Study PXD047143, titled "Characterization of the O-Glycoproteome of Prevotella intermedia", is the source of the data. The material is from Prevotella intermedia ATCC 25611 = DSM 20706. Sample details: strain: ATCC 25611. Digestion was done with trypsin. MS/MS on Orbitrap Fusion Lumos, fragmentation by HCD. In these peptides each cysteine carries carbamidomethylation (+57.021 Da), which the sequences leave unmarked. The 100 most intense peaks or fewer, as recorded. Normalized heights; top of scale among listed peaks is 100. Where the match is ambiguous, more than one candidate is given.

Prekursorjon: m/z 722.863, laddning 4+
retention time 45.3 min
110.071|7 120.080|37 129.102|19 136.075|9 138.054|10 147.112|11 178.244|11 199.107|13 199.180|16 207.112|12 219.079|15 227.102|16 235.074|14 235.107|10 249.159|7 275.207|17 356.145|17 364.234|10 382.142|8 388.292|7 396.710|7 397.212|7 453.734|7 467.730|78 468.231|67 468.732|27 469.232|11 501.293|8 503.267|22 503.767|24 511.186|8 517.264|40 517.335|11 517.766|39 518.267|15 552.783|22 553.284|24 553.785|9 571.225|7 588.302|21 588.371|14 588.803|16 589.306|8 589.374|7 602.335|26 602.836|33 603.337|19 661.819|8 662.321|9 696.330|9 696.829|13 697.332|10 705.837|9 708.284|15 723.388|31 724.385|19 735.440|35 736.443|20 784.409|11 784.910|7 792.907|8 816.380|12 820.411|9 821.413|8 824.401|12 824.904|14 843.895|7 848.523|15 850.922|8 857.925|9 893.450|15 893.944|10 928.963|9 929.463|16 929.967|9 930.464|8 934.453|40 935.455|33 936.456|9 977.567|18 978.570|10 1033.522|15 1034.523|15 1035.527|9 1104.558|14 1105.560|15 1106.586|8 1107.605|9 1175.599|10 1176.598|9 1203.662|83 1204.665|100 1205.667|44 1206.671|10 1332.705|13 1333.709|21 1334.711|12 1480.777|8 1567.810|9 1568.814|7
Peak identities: 110.071 is immonium H; 120.080 is immonium F; 129.102 is y1-H2O+; 147.112 is y1+; 199.107 is int. EP-CO; 199.180 is a2+; 207.112 is int. SF-CO; 219.079 is int. AM(+15.99); 227.102 is int. EP; 235.074 is int. M(+15.99)S; 235.107 is int. SF; 275.207 is y2+; 356.145 is int. EPE; 364.234 is b3+; 382.142 is int. M(+15.99)SF; 388.292 is y3+; 467.730 is b8++; 468.231 is b8++ iso1; 468.732 is b8++ iso2; 469.232 is int. PEEI; 501.293 is b4+; 511.186 is int. M(+15.99)SFE; 517.264 is b9++; 517.335 is y4+; 517.766 is b9++ iso1; 518.267 is b9++ iso2; 552.783 is b10++; 553.284 is b10++ iso1; 553.785 is b10++ iso2; 588.302 is b11++; 588.371 is y5+; 588.803 is b11++ iso1; 589.306 is b11++ iso2; 589.374 is y5+ iso1; 602.335 is y10++; 602.836 is y10++ iso1; 603.337 is y10++ iso2; 661.819 is b12++; 662.321 is b12++ iso1; 696.330 is b13-H2O++; 696.829 is b13-H2O++ iso1; 697.332 is b13-H2O++ iso2; 735.440 is y6+; 736.443 is y6+ iso1; 820.411 is b7+; 821.413 is b7+ iso1; 848.523 is y7+; 934.453 is b8+; 935.455 is b8+ iso1; 936.456 is b8+ iso2; 977.567 is y8+; 978.570 is y8+ iso1; 1033.522 is b9+; 1034.523 is b9+ iso1; 1035.527 is b9+ iso2; 1104.558 is b10+; 1105.560 is b10+ iso1; 1175.599 is b11+; 1176.598 is b11+ iso1; 1203.662 is y10+; 1204.665 is y10+ iso1; 1205.667 is y10+ iso2; 1206.671 is y10+ iso3; 1332.705 is y11+
Proposed peptides: {"LIHHN(+0.98)GFNVAAM(+15.99)SFEPEEIFAEIKK": 0.98}
Molecular formula: C132H198N32O39S | Calculated monoisotopic mass: 2887.4215 Da | Intensity explained: 76% | Backbone bonds with an ion: 18 of 24